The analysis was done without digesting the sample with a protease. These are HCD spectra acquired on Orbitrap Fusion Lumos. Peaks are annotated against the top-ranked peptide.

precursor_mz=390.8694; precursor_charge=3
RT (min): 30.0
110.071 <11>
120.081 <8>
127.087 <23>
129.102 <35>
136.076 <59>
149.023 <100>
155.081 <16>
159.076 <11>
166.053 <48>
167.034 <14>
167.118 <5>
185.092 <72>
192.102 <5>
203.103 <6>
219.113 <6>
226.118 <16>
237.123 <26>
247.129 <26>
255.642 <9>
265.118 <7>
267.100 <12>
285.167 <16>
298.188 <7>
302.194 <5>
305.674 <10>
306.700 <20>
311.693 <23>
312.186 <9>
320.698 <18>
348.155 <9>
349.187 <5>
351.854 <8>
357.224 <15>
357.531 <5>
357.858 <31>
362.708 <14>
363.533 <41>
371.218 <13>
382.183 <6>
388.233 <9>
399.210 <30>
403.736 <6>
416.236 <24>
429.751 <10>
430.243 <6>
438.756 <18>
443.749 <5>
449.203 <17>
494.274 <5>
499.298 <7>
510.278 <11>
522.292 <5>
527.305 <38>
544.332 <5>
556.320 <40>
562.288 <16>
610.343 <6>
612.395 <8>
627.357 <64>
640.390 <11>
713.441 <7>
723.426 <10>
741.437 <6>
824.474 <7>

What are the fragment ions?
| m/z | ion |
|---|---|
| 166.053 | y1 |
| 267.100 | y2 |
| 285.167 | b2 |
| 399.210 | b3 |
| 527.305 | b4 |
| 640.390 | b5 |
| 320.698 | b5^2 |
| 741.437 | b6 |
| 371.218 | b6^2 |
| 203.103 | y2-64 |
| 382.183 | b3-17 |
| 510.278 | b4-17 |
| 255.642 | b4-17^2 |
| 311.693 | b5-18^2 |
| 312.186 | b5-17^2 |
| 723.426 | b6-18 |
| 362.708 | b6-17^2 |
| 443.749 | b7-18^2 |
| 494.274 | b8-18^2 |
| 612.395 | a5 |
| 713.441 | a6 |
| 136.076 | immonium Y |

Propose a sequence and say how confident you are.
RQNKLTYTM[Oxidation]
ID confidence: 99%

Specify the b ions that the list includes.
b2, b3, b4, b5 and b6.